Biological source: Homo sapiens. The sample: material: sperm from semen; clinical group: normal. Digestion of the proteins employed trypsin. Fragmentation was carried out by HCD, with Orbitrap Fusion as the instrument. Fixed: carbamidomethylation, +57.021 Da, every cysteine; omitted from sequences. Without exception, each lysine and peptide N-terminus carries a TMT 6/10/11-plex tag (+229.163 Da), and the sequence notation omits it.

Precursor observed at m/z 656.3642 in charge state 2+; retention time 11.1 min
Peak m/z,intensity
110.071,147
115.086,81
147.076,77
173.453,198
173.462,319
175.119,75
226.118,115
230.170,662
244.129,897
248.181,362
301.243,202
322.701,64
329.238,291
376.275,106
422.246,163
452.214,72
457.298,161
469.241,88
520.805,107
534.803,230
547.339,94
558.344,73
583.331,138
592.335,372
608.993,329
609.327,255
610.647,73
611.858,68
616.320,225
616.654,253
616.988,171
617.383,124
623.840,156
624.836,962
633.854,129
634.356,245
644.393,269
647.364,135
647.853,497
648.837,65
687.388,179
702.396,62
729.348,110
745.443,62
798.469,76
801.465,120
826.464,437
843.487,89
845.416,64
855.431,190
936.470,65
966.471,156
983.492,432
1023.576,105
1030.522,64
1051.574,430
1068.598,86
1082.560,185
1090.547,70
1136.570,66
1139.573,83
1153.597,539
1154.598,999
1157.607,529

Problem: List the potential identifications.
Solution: VQTERPQPQ - 0.99

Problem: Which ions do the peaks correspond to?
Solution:
- 147.076: y1
- 244.129: y2
- 469.241: y4
- 855.431: y7
- 983.492: y8
- 329.238: b1
- 457.298: b2
- 558.344: b3
- 687.388: b4
- 843.487: b5
- 422.246: b5²⁺
- 1068.598: b7
- 534.803: b7²⁺
- 583.331: b8²⁺
- 226.118: y2-H2O
- 452.214: y4-NH3
- 966.471: y8-NH3
- 826.464: b5-NH3
- 1051.574: b7-NH3
- 301.243: a1
- 647.364: p-H2O²⁺
- 647.853: p-NH3²⁺
- 230.170: tag ion

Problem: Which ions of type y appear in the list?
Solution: y1, y2, y4, y7 and y8.

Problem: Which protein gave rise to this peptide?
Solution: Dynactin subunit 6 (DCTN6, O00399), residues 152 to 160.

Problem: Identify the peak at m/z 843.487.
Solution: m/z 843.487 represents b5, namely the first 5 residues (VQTER), charge 1+.

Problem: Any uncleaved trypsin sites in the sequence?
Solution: Missed cleavages: none.